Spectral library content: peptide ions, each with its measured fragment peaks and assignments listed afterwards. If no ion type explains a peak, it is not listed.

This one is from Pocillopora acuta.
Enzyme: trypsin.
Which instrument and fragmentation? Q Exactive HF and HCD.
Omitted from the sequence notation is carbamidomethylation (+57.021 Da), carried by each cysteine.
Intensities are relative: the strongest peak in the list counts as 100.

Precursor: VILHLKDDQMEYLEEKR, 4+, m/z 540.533
1. moz = 175.12 rel_int = 37 ion = y1
2. moz = 185.16 rel_int = 100 ion = a2
3. moz = 207.63 rel_int = 6 ion = y3-18^2+
4. moz = 213.16 rel_int = 34 ion = b2
5. moz = 215.14 rel_int = 9 ion = int LE-28
6. moz = 223.16 rel_int = 13 ion = int LH-28
7. moz = 242.19 rel_int = 11 ion = int LK
8. moz = 243.13 rel_int = 7 ion = int LE
9. moz = 251.15 rel_int = 40 ion = int LH
10. moz = 303.21 rel_int = 25 ion = y2
11. moz = 337.70 rel_int = 9 ion = y5^2+
12. moz = 364.23 rel_int = 15 ion = int ILH
13. moz = 419.23 rel_int = 11 ion = y6^2+
14. moz = 432.26 rel_int = 27 ion = y3
15. moz = 474.75 rel_int = 6 ion = y7-18^2+
16. moz = 543.29 rel_int = 7 ion = y4-18
17. moz = 549.27 rel_int = 11 ion = y8^2+
18. moz = 561.30 rel_int = 65 ion = y4
19. moz = 566.28 rel_int = 8 ion = y13^3+
20. moz = 604.79 rel_int = 10 ion = y9-17^2+
21. moz = 611.96 rel_int = 22 ion = y14^3+
22. moz = 649.66 rel_int = 16 ion = y15^3+
23. moz = 649.99 rel_int = 22 ion = y15^3+ iso1
24. moz = 661.84 rel_int = 6 ion = b11^2+
25. moz = 662.34 rel_int = 7 ion = b16^3+
26. moz = 674.38 rel_int = 44 ion = y5
27. moz = 687.36 rel_int = 11 ion = y16^3+
28. moz = 728.32 rel_int = 14 ion = y11^2+
29. moz = 743.37 rel_int = 6 ion = b12^2+
30. moz = 792.37 rel_int = 21 ion = y12^2+
31. moz = 837.45 rel_int = 56 ion = y6
32. moz = 848.91 rel_int = 25 ion = y13^2+
33. moz = 917.44 rel_int = 9 ion = y14^2+
34. moz = 966.48 rel_int = 30 ion = y7
35. moz = 1097.53 rel_int = 12 ion = y8
How sure: 99%

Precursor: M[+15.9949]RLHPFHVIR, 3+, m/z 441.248
1. moz = 110.07 rel_int = 79 ion = imm. H
2. moz = 120.08 rel_int = 36 ion = imm. F
3. moz = 175.12 rel_int = 40 ion = y1
4. moz = 209.14 rel_int = 11 ion = int HV-28
5. moz = 237.13 rel_int = 10 ion = int HV
6. moz = 262.67 rel_int = 48 ion = y4^2+
7. moz = 288.20 rel_int = 14 ion = y2
8. moz = 336.20 rel_int = 18 ion = y5^2+
9. moz = 384.73 rel_int = 61 ion = y6^2+
10. moz = 387.27 rel_int = 43 ion = y3
11. moz = 417.22 rel_int = 12 ion = b3
12. moz = 419.92 rel_int = 48 ion = parent-64^3+
13. moz = 490.29 rel_int = 65 ion = b4-64
14. moz = 507.30 rel_int = 13 ion = y4-17
15. moz = 524.33 rel_int = 100 ion = y4
16. moz = 554.28 rel_int = 64 ion = b4
17. moz = 671.39 rel_int = 36 ion = y5
18. moz = 734.41 rel_int = 15 ion = b6-64
19. moz = 768.46 rel_int = 26 ion = y6
How sure: 99%

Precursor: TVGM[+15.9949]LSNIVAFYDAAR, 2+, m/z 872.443
1. moz = 120.08 rel_int = 78 ion = imm. F
2. moz = 136.08 rel_int = 59 ion = imm. Y
3. moz = 143.12 rel_int = 9 ion = int VA-28
4. moz = 171.11 rel_int = 25 ion = int VA
5. moz = 173.13 rel_int = 45 ion = a2
6. moz = 175.12 rel_int = 41 ion = y1
7. moz = 183.11 rel_int = 10 ion = b2-18
8. moz = 185.16 rel_int = 13 ion = int IV-28
9. moz = 200.14 rel_int = 10 ion = int NI-28
10. moz = 201.12 rel_int = 32 ion = b2
11. moz = 205.06 rel_int = 29 ion = int GM[+15.9949]
12. moz = 213.16 rel_int = 10 ion = int IV
13. moz = 228.13 rel_int = 14 ion = int NI
14. moz = 240.13 rel_int = 14 ion = b3-18
15. moz = 258.14 rel_int = 28 ion = b3
16. moz = 261.12 rel_int = 10 ion = int M[+15.9949]L
17. moz = 284.20 rel_int = 8 ion = int IVA
18. moz = 317.19 rel_int = 27 ion = y3
19. moz = 318.15 rel_int = 9 ion = int GM[+15.9949]L
20. moz = 405.18 rel_int = 23 ion = b4
21. moz = 432.22 rel_int = 11 ion = y4
22. moz = 500.25 rel_int = 11 ion = b5-18
23. moz = 518.26 rel_int = 8 ion = b5
24. moz = 595.28 rel_int = 19 ion = y5
25. moz = 742.35 rel_int = 36 ion = y6
26. moz = 813.39 rel_int = 70 ion = y7
27. moz = 832.42 rel_int = 10 ion = b8
28. moz = 863.43 rel_int = 11 ion = parent-18^2+
29. moz = 895.44 rel_int = 13 ion = y8-17
30. moz = 912.46 rel_int = 100 ion = y8
31. moz = 1025.54 rel_int = 32 ion = y9
32. moz = 1139.59 rel_int = 39 ion = y10
33. moz = 1226.62 rel_int = 70 ion = y11
34. moz = 1339.71 rel_int = 29 ion = y12
35. moz = 1479.77 rel_int = 12 ion = y14-64
How sure: 99%